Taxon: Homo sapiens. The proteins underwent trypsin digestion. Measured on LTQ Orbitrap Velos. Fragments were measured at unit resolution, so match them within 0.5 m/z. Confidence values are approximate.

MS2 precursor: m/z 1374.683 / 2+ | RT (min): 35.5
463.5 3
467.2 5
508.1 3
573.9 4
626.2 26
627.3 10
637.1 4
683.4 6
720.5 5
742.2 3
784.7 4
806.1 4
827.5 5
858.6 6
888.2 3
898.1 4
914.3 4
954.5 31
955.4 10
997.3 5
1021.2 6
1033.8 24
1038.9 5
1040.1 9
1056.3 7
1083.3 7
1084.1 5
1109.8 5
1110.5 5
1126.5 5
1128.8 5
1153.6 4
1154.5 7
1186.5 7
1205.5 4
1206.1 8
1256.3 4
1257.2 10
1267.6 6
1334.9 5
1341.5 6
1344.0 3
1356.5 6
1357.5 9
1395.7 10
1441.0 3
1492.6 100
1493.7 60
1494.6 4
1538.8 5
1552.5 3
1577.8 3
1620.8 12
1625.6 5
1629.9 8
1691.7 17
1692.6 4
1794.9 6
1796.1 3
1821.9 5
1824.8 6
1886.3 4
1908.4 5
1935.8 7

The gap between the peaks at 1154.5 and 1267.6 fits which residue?
The spacing of 113.1 matches leucine or isoleucine (L/I), whose residue mass is 113.1.

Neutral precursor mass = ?
The m/z less the proton mass (1.00728), all multiplied by 2, is 2747.351 Da.

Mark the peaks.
{"626.2": "y5", "954.5": "y9", "1083.3": "y10", "1154.5": "y11", "1267.6": "y12", "1395.7": "y14", "1492.6": "y15", "1620.8": "y16", "1691.7": "y17", "1033.8": "y21++", "1126.5": "y23++", "683.4": "b8", "1794.9": "b20", "1110.5": "b13-H2O", "1577.8": "b18-NH3", "627.3": "y5 13C", "955.4": "y9 13C", "1084.1": "y10 13C", "1493.7": "y15 13C", "1692.6": "y17 13C", "1796.1": "b20 13C"}

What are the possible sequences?
LGPASAADTGSEAKPGALAEGAAEPEPQR (very high)

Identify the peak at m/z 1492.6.
The ion observed at m/z 1492.6 is y15. It represents the last 15 residues (PGALAEGAAEPEPQR), charge 1+.

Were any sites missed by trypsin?
The peptide contains none.

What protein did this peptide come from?
Telomeric repeat-binding factor 2-interacting protein 1 (TERF2IP, Q9NYB0), residues 101 to 129.